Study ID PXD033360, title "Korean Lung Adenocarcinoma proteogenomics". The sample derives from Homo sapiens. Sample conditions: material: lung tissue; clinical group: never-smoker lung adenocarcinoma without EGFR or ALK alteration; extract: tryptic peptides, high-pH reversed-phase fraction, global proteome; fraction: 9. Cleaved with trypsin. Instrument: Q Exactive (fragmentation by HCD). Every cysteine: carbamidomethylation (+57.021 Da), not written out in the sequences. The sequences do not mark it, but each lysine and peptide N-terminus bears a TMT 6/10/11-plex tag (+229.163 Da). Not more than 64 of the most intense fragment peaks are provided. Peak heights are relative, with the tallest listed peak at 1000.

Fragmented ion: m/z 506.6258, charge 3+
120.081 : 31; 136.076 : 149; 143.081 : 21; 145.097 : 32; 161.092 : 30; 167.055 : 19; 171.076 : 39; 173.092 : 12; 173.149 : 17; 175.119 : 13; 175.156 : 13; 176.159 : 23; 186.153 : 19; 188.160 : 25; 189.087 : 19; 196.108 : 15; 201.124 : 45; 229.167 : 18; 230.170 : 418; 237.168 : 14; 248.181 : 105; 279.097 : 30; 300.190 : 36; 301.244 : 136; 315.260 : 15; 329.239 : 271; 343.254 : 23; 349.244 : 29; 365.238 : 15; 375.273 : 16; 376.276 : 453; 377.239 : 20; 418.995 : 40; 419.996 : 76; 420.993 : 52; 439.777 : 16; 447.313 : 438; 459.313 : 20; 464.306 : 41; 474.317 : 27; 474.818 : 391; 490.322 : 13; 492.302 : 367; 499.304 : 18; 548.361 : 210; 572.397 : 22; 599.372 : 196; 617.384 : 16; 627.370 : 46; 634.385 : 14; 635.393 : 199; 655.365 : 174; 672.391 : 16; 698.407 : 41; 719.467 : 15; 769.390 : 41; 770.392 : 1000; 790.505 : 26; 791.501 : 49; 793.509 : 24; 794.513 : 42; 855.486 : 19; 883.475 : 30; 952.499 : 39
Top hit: VYYDISTAK
P(correct): 99%
Close rivals: none
Molecular formula: C65[13C]8H114N12[15N]2O20; Theoretical neutral mass: 1516.8543 Da; Precursor error: +0.8 ppm; From protein: Rho-associated protein kinase 2 (ROCK2, O75116); Position in protein: 1317-1325; Measured neutral mass: 1516.856 Da
Peaks accounted for:
770.392	b4
376.276	y1
447.313	y2
230.170	intact tag
492.302	b2
329.239	b1
548.361	y3
635.393	y4
655.365	b3
136.076	immonium Y
301.244	a1
627.370	a3
201.124	int(IS)
464.306	a2
171.076	int(ST-H2O)
952.499	b6-H2O
145.097	int(TA-CO)
279.097	int(YD)
883.475	b5
161.092	int(ST-CO)
855.486	a5
189.087	int(ST)
617.384	y4-H2O
173.092	int(TA)